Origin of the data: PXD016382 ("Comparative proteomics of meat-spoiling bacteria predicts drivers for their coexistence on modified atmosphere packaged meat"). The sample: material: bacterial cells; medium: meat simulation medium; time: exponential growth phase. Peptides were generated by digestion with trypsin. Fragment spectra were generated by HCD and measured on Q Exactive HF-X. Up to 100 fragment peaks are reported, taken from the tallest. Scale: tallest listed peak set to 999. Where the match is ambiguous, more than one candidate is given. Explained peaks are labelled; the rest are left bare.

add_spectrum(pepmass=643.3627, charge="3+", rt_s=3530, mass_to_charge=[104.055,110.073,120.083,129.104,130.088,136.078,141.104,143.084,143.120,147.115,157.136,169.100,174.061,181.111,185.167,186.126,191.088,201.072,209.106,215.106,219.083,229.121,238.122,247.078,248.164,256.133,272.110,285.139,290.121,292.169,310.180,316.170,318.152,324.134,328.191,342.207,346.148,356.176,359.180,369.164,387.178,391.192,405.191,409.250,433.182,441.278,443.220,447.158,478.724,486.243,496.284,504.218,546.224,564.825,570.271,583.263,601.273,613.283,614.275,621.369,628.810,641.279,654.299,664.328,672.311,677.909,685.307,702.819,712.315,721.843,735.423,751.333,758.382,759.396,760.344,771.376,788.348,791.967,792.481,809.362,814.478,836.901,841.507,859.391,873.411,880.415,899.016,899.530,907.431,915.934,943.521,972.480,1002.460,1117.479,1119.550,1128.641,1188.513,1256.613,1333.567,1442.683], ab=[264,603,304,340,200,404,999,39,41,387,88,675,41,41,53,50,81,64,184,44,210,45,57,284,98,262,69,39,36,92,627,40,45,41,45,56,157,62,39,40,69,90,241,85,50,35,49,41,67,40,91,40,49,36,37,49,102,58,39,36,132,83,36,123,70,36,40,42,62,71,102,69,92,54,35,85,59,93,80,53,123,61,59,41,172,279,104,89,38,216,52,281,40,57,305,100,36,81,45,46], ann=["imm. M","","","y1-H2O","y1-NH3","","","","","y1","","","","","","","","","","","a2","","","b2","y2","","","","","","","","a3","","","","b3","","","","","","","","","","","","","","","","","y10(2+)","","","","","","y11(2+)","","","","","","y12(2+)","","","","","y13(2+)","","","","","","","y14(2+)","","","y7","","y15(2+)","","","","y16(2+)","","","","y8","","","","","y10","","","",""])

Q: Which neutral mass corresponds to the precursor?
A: Neutral mass: 1927.066 Da; formula: (m/z − 1.00728) × 3.

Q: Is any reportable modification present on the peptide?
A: None to report.

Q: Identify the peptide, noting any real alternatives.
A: MDVIDLIGKEPENLITK (near certain)

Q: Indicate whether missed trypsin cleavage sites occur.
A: The count is 1, after K9.

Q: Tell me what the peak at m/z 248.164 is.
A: The annotation at m/z 248.164 is y2, which stands for the last 2 residues (TK), charge 1+.